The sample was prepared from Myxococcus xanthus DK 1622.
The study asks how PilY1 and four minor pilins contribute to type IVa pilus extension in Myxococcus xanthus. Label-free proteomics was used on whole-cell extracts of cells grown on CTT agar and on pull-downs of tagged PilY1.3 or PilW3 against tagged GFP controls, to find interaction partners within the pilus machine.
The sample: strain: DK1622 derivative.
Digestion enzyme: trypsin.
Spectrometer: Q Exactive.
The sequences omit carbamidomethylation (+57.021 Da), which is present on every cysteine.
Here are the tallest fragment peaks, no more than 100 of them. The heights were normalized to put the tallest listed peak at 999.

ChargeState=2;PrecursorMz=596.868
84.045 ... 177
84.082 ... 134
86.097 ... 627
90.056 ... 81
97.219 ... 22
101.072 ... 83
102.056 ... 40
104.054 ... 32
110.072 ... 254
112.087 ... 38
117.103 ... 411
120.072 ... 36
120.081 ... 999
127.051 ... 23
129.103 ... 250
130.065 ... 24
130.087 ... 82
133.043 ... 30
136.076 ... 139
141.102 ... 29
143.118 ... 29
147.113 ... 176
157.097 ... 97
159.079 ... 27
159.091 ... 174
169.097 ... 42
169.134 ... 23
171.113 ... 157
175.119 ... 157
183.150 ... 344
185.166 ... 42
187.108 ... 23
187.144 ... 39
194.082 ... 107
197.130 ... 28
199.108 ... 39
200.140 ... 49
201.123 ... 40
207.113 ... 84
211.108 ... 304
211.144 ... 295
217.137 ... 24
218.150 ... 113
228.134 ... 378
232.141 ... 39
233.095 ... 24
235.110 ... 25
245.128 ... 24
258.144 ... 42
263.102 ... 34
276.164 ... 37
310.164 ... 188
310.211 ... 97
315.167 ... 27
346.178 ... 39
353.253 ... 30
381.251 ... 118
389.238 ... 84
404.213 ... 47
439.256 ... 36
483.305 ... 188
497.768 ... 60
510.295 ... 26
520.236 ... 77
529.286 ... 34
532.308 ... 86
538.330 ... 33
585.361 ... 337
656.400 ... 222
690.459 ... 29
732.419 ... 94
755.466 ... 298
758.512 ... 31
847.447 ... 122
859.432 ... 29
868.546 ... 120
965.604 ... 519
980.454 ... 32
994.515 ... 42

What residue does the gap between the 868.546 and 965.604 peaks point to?
The spacing comes out at 97.058. That corresponds to proline (P), residue mass 97.053.

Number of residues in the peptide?
Residue count: 11.

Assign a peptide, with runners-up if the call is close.
VQPLVAPVLEK (99%)

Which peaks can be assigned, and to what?
- Imm-E-18, 84.045
- Imm-K-17, 84.082
- Imm-L/I, 86.097
- Imm-Q, 101.072
- Imm-E, 102.056
- y1-18, 129.103
- y1-17, 130.087
- y1, 147.113
- a2, 200.140
- b2-17, 211.108
- b2, 228.134
- y2-18, 258.144
- internal PLV, 310.211
- internal PLVA, 381.251
- y3, 389.238
- internal PVLE, 439.256
- y9(2+), 483.305
- y10-18(2+), 538.330
- y5, 585.361
- y6, 656.400
- y7, 755.466
- y8, 868.546
- y9, 965.604

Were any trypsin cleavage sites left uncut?
None were missed.

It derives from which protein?
Conserved domain protein (MXAN_1193, Q1DD21), residues 394 to 404.

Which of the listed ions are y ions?
y1, y3, y5, y6, y7, y8 and y9.